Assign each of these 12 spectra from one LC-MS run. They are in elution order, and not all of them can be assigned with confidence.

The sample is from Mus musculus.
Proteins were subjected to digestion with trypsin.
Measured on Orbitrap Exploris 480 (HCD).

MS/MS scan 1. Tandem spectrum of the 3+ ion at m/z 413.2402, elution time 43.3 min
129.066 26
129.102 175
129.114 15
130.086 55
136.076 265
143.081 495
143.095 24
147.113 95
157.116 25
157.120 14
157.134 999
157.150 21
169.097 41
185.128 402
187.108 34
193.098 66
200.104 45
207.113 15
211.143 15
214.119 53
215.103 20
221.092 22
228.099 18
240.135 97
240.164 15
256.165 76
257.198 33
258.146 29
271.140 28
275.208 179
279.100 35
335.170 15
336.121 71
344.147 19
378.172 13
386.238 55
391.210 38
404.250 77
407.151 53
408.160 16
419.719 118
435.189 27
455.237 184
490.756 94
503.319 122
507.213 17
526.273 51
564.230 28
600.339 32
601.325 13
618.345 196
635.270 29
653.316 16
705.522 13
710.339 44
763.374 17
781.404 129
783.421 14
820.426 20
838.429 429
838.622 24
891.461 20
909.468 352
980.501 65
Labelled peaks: none
Peptide: unidentified
Neutral mass: 1236.699 Da

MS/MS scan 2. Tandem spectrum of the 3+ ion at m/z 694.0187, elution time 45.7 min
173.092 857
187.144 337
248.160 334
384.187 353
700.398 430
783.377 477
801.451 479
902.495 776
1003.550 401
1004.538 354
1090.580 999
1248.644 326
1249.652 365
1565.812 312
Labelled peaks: y10 1090.580; b2 173.092; y8 902.495; y7 801.451; y15^2 783.377; y6 700.398; y9 1003.550; y12 isotope 1249.652; b4-H2O 384.187; y2 248.160; y12 1248.644
Peptide: TAQTITSESASTTTTTHITK [90%]
Modifications: none | Molecular formula: C85H146N24O36 | Precursor error: +0.5 ppm | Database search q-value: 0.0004 | Source protein: Band 4.1-like protein 2 (Epb41l2, O70318) | Neutral mass: 2079.034 Da

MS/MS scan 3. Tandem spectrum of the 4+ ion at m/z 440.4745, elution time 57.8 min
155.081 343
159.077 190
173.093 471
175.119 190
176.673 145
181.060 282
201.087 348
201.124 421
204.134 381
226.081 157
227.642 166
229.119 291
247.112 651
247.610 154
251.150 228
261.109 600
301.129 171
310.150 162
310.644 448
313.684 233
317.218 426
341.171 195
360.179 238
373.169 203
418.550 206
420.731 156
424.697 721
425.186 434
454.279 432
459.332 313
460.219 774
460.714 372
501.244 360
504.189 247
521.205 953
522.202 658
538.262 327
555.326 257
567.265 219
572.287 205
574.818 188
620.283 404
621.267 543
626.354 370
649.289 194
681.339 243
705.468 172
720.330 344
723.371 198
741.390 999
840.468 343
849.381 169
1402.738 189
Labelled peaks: y7 741.390; b5-H2O 521.205; b9^2 460.219; b8^2 424.697; b5-NH3 522.202; b5-H2O^2 261.109; b6-NH3 621.267; internal AT 173.093; b6-H2O^2 310.644; y4 454.279; y3 317.218; b6-H2O 620.283; y2 204.134; y6 626.354; b10-NH3^2 501.244; b7-NH3 720.330; internal AT-H2O 155.081; y8 840.468; b16^3 538.262; y5 555.326; b7-H2O^2 360.179; y6^2 313.684; internal HI 251.150; b11^2 567.265; y7-H2O 723.371; internal GT 159.077; y4^2 227.642; internal ATH 310.150; b2-H2O 226.081; y8^2 420.731
Peptide: QDGTHVVE[-18.0106]AVDATHIGK [55%] or QDGT[-18.0106]HVVEAVDATHIGK [20%] or QD[-18.0106]GTHVVEAVDATHIGK [10%]
Localization is not certain.
Source protein: Coagulation factor XIII A chain (F13a1, Q8BH61) | Neutral mass: 1757.869 Da

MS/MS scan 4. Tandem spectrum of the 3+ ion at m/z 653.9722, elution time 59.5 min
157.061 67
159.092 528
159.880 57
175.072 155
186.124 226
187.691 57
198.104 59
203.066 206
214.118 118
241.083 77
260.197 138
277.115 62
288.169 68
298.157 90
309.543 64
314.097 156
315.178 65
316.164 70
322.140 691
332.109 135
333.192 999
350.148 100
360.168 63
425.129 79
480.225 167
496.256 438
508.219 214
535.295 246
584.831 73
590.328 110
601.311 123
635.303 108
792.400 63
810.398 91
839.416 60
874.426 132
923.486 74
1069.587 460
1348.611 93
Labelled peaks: y10 1069.587; y10^2 535.295; b2 203.066; b3-H2O 314.097; a2 175.072; y2 260.197; b3 332.109; y5 601.311; y11^2 584.831
Peptide: SDEEDSEVPSGVKPEDLK [90%]
Modifications: none | Molecular formula: C81H130N20O36 | Precursor error: -0.5 ppm | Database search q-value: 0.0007 | Source protein: WASH complex subunit 2 (Washc2, Q6PGL7) | Neutral mass: 1958.895 Da

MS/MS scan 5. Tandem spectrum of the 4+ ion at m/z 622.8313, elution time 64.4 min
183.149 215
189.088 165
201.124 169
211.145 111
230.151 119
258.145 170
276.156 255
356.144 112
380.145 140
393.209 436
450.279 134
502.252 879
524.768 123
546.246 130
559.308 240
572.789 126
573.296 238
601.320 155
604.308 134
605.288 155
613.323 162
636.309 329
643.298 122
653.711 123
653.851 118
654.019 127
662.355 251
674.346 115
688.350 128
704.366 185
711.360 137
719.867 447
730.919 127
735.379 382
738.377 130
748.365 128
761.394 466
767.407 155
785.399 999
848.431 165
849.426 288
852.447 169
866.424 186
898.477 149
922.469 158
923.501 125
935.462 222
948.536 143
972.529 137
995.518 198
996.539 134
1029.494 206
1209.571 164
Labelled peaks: y7 785.399; y4 502.252; y7^2 393.209; y2 276.156; y9 995.518; y2-H2O 258.145; b17^2 852.447; b2 189.088; y5 601.320; y22^3 767.407; y8 898.477; b22^3 738.377; b6 546.246; y6 688.350; y13^2 730.919; y17^2 923.501; b7 643.298; y12-NH3^2 653.851; b14-H2O^2 674.346; internal PEE 356.144
Peptide: STGGKDPLSANHSLKPLPSVPEEK [90%]
Modifications: none | Molecular formula: C108H178N30O37 | Precursor error: -0.3 ppm | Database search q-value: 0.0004 | Source protein: Serine/threonine-protein kinase PAK 2 (Pak2, Q8CIN4) | Neutral mass: 2487.296 Da

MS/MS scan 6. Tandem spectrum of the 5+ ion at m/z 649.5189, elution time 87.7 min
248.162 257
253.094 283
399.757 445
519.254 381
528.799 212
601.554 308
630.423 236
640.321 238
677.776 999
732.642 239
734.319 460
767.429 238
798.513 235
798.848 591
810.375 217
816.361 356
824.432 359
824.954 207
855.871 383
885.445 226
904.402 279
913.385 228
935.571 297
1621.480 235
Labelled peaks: b11^2 677.776; b13^2 798.848; b12^2 734.319; y8^2 399.757; b14^2 855.871; y9 935.571; b2 253.094; y2 248.162; b18^3 732.642; y14^2 767.429; y6 630.423; y8 798.513
Peptide: HDESLQDDREEIENNAYHIHPAGIVLTK [90%]
Modifications: none | Molecular formula: C139H215N41O49 | Precursor error: -0.3 ppm | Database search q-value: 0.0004 | Source protein: Nuclear pore complex protein Nup98-Nup96 (Nup98, Q6PFD9) | Neutral mass: 3242.558 Da

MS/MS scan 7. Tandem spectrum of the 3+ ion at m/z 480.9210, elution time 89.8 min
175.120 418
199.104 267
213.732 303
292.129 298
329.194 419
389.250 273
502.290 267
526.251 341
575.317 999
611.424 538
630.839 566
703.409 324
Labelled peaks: y5 575.317; y1 175.120; y6 703.409; b2 292.129; y3 389.250
Peptide: YQLADFKDALTR [90%]
Modifications: none | Molecular formula: C65H101N17O20 | Precursor error: +0.2 ppm | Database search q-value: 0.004 | Source protein: Ribonuclease T2-B (Rnaset2b, C0HKG6) | Neutral mass: 1439.741 Da

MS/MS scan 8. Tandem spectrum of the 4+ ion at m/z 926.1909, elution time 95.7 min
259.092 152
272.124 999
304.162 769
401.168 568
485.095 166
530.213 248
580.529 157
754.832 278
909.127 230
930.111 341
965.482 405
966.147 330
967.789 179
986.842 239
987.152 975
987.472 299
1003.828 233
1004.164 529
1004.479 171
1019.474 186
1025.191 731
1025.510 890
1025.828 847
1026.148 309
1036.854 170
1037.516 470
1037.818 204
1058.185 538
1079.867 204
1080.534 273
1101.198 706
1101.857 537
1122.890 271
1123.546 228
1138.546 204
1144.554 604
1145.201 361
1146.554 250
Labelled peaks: b3 272.124; y2 304.162; y29^3 1101.198; b4 401.168; y28^3 1058.185; y24^3 930.111; y12^2 754.832; b5 530.213
Peptide: [+42.0106]-SAAEEVDGLGVVRPHYGSVLDNERLTAEEM[+15.9949]DER [40%]
Neutral mass: 3700.734 Da

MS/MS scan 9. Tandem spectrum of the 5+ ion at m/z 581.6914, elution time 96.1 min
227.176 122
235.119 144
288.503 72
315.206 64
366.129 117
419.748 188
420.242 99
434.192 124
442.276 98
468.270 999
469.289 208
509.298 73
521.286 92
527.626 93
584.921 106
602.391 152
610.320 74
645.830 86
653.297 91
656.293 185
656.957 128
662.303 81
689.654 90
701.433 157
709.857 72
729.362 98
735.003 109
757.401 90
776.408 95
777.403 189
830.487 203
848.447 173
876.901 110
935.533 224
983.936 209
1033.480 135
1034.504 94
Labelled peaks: b16^2 983.936; b16^3 656.293; y15^2 848.447; y6 602.391; b17^2 1033.480; b18^3 735.003; y14^3 527.626; b11-H2O^2 653.297; b11^2 662.303
Peptide: VDHDERLDLDDGRWEDVHVITGALK via the M+1 peak [85%]
Modifications: none | Molecular formula: C125H195N37O43 | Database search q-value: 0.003 | Source protein: Rho GTPase-activating protein 27 (Arhgap27, A2AB59) | Neutral mass: 2903.421 Da (M+1 peak)

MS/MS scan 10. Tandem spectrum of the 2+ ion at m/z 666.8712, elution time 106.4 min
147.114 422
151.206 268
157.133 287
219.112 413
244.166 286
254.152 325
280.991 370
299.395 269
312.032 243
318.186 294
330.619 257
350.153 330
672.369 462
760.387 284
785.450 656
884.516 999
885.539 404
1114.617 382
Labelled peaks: y8 884.516; y7 785.450; y6 672.369; b2 219.112; y10 1114.617; b3 350.153
Peptide: FAMVVIAEPLRS [90%]
Modifications: none | Molecular formula: C61H101N15O16S | Precursor error: +0.5 ppm | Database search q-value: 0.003 | Neutral mass: 1331.728 Da

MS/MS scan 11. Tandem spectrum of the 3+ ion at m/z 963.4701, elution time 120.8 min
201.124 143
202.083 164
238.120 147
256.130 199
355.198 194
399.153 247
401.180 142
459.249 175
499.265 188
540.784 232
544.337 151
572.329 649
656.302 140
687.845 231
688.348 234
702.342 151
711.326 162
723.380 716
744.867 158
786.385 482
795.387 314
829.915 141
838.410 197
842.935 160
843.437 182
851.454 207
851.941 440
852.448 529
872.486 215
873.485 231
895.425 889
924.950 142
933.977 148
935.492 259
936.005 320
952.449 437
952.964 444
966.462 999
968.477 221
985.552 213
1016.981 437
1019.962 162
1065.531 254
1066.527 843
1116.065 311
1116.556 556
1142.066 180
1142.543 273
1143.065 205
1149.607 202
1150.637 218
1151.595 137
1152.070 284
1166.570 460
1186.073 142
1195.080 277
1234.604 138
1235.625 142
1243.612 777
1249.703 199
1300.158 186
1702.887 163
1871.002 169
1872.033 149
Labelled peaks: b5 572.329; b15^2 isotope 852.448; b14-H2O^2 786.385; b15^2 851.941; b14^2 795.387; b12^2 isotope 688.348; b10-H2O^2 540.784; b12^2 687.845; b9^2 499.265; b15-H2O^2 isotope 843.437; b4 459.249; b15 1702.887; b15-H2O^2 842.935; b13^2 744.867; a5 544.337; b16-NH3^2 924.950
Peptide: HALHIPQEATFENTLYFNSNLSPGTS [65%]
Neutral mass: 2887.388 Da

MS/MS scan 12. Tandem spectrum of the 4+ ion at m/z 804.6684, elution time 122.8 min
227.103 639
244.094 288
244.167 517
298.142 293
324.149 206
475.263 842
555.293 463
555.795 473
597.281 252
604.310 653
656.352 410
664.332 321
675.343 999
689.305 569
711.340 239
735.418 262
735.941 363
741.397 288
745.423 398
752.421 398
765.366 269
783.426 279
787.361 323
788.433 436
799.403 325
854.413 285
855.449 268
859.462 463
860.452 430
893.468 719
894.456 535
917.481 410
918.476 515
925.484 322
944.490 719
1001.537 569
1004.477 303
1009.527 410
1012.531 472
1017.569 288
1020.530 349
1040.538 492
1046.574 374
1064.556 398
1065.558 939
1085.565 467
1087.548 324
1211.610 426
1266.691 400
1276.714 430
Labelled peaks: y7 675.343; b18^2 1065.558; y5 475.263; b16^2 944.490; y6 604.310; y11 1085.565; y9 859.462; y8 788.433; b11 1276.714; b9 1064.556; internal PEA 298.142; b2 324.149
Peptide: HWLQGIELSLVPHYDVLEPEALAEGVSGR via the M+1 peak [90%]
Modifications: none | Molecular formula: C146H224N38O44 | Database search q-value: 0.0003 | Source protein: Protein mono-ADP-ribosyltransferase PARP10 (Parp10, Q8CIE4) | Neutral mass: 3214.644 Da (M+1 peak)